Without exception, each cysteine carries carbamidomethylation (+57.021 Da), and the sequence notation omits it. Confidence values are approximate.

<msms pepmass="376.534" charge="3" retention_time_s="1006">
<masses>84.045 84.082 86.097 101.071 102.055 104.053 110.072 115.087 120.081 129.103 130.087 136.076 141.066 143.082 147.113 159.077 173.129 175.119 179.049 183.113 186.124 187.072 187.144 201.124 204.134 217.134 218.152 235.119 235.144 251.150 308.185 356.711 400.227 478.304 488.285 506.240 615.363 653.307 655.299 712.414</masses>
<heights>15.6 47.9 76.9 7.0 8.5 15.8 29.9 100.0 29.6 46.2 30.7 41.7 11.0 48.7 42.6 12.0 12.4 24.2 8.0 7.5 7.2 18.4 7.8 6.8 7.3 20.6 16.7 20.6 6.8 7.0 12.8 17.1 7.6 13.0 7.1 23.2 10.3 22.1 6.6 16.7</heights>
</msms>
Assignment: AAADSPHFIAK
Probability: 0.99
Runners-up: n/a
Modifications: none
Bonds covered: 7 of 10
Order not shown by the fragments: A3-D4, F8-I9
Explained peaks: a2 at 115.087 | imm L/I at 86.097 | b2 at 143.082 | imm K-17 at 84.082 | y1-18 at 129.103 | y1 at 147.113 | y1-17 at 130.087 | imm H at 110.072 | imm F at 120.081 | int PH at 235.119 | int AD at 187.072 | y6^2 at 356.711 | y2 at 218.152 | y6 at 712.414 | y4 at 478.304 | y5^2 at 308.185 | int AD-28 at 159.077 | y5 at 615.363 | y7^2 at 400.227 | a3 at 186.124 | y2-17 at 201.124

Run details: Digestion was done with trypsin. Tandem mass spectra were obtained by HCD.